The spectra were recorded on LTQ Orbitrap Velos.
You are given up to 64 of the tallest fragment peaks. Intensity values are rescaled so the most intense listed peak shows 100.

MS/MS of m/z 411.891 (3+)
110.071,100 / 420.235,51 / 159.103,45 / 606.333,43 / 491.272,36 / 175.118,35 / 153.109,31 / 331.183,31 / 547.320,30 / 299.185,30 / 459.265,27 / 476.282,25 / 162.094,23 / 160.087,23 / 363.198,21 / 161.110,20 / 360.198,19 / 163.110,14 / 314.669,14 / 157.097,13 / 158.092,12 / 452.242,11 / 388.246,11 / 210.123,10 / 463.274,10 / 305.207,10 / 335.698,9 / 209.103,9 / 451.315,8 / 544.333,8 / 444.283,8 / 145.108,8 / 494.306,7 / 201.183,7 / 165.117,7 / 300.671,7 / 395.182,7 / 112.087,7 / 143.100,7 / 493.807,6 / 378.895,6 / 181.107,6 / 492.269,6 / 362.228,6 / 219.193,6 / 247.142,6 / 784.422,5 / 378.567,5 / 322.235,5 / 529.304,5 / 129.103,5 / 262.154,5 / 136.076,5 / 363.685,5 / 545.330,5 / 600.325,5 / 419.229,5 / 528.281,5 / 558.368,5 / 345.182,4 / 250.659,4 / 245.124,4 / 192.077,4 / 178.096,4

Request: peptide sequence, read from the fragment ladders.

Converting the precursor at m/z 411.891 (3+) to neutral mass gives 1232.651 Da.

The y ladder begins at 19.018 (water plus a proton) and is read from the C-terminus:
y1 175.118: +156.100 = R
y3 360.198: +185.080 = a gap that could be A + N, or G + Q
y4 459.265: +99.067 = V
y5 606.333: +147.068 = F
Interval from the last y ion to the full peptide (MH+): 627.33 = a gap that could be H + W, after taking off the terminal +304.21

From the N-terminus, the b series, with one proton (1.007) as its origin:
b1 420.235: +419.228 = D with the terminal +304.21
b2 491.272: +71.037 = A

The complement of y 606.333 lies 137.06 from b 491.272: H

Together the steps give [iTRAQ8plex]-DAHFV{185.080}R, with each open stretch written as its mass.

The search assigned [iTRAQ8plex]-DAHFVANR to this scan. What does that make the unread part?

185.080: AN, 185.080 by calculation
Calculated mass 1232.657 Da; observed 1232.651 Da.

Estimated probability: 99%
What each peak is: 110.07 is imm H; 420.24 is b1; 606.33 is y5; 491.27 is b2; 175.12 is y1; 459.27 is y4; 360.20 is y3; 314.67 is b3^2; 158.09 is y1-NH3; 305.21 is intact tag; 112.09 is imm R-NH3; 492.27 is b2 isotope; 363.69 is y6-NH3^2